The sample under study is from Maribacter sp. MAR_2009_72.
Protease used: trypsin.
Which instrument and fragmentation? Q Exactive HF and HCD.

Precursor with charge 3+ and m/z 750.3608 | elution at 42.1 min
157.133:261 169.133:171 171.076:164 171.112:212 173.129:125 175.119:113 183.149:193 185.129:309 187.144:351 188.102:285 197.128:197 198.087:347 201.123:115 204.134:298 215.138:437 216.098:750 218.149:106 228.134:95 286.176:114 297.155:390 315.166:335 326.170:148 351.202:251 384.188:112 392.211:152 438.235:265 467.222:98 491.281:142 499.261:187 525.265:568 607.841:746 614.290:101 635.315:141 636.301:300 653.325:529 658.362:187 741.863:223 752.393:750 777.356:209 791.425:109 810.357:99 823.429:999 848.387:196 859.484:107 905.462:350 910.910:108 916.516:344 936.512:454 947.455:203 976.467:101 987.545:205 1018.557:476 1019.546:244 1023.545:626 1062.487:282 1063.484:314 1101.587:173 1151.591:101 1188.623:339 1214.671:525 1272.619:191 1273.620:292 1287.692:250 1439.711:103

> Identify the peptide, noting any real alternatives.
NTVSTSGYSSNQSLAVQSSFGK
Reliability: very strong
Other contenders: nothing close

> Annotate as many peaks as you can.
{"204.134": "y2", "351.202": "y3", "438.235": "y4", "525.265": "y5", "653.325": "y6", "752.393": "y7", "823.429": "y8", "936.512": "y9", "1023.545": "y10", "1439.711": "y14", "216.098": "b2", "315.166": "b3", "810.357": "b8", "635.315": "y6-18", "636.301": "y6-17", "198.087": "b2-18", "297.155": "b3-18", "384.188": "b4-18", "188.102": "a2", "157.133": "int(LA-28)", "171.112": "int(AV)", "173.129": "int(TV-28)", "185.129": "int(LA)", "201.123": "int(TV)", "228.134": "int(VQ)"}

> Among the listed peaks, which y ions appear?
y2, y3, y4, y5, y6, y7, y8, y9, y10 and y14.